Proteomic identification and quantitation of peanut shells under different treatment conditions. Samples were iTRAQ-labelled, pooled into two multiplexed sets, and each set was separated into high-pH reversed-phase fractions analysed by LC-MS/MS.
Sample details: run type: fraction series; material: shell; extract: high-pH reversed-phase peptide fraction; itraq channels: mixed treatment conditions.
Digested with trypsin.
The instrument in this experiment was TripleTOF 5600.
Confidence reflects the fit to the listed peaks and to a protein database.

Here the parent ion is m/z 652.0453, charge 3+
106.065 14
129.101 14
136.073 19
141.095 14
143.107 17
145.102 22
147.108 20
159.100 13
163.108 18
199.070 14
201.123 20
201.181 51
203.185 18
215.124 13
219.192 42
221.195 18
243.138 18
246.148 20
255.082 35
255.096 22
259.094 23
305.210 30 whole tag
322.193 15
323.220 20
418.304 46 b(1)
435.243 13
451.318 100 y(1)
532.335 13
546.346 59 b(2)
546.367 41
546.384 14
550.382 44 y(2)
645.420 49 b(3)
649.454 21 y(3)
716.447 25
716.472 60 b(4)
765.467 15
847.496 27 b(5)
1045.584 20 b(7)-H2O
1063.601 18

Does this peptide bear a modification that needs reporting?
Yes: an iTRAQ 8-plex tag on the N-terminus and an iTRAQ 8-plex tag on K12.

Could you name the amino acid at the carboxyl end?
Lysine [K].

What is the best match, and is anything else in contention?
[iTRAQ8plex]-LQVAMESLEVVK[iTRAQ8plex] [high, 99%]

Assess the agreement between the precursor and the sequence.
The error is -14.8 ppm, given a calculated m/z of 652.0549.

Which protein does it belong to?
RCK N-terminal domain-containing protein (Ahy_A08g037452, A0A445BQU0), residues 269 to 280; number of other genes with the same peptide: 1.

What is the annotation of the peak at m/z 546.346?
The m/z 546.346 peak is b(2), meaning the first 2 residues (LQ), charge 1+.